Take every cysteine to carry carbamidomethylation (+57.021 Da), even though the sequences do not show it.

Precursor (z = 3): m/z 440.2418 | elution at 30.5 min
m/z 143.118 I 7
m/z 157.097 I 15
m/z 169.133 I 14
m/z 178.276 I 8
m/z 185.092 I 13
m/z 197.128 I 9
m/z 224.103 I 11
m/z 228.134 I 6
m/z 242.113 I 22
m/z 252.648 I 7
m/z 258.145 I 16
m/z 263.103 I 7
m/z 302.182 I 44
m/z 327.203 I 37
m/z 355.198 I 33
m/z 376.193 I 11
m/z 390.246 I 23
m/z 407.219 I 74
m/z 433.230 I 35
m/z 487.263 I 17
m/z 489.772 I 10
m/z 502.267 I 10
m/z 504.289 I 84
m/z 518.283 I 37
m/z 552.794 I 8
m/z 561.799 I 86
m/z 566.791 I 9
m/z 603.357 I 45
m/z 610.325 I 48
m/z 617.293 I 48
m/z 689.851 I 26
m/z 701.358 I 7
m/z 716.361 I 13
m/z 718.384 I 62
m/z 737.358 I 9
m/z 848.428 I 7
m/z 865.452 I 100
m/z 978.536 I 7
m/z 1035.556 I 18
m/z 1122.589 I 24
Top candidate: VPSGIFDVNSRK, firm
PTMs: none; Precursor error: -0.4 ppm; Explained intensity: 89%; Bond coverage: 9 of 11; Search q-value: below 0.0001; From protein: DENN domain-containing protein 4C (DENND4C, Q5VZ89); Observed mass: 1317.704 Da
Fragment ions:
865.45,y(7)
561.80,y(10) 2+
504.29,y(4)
407.22,y(11) 3+
718.38,y(6)
610.33,y(11) 2+
617.29,internal PSGIFD
603.36,y(5)
302.18,y(5) 2+
518.28,y(9) 2+
433.23,y(7) 2+
355.20,internal PSGI
1122.59,y(10)
390.25,y(3)
242.11,internal PSG
1035.56,y(9)
487.26,y(4)-NH3
258.15,internal SGI
157.10,internal PS-CO
169.13,a(2)
185.09,internal PS
716.36,b(7)
224.10,internal PSG-H2O
502.27,internal PSGIF
489.77,y(8) 2+
197.13,b(2)
552.79,y(10)-H2O 2+
263.10,internal FD
252.65,y(4) 2+
848.43,y(7)-NH3
978.54,y(8)
701.36,y(6)-NH3

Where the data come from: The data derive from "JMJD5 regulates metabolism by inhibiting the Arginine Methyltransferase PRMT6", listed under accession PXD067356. Species listed for the study: Homo sapiens and Mus musculus. Conditions of this sample: genotype: JMJD5 catalytically dead mutant. Digestion: trypsin. MS instrument: Orbitrap Fusion Lumos | fragmentation: HCD.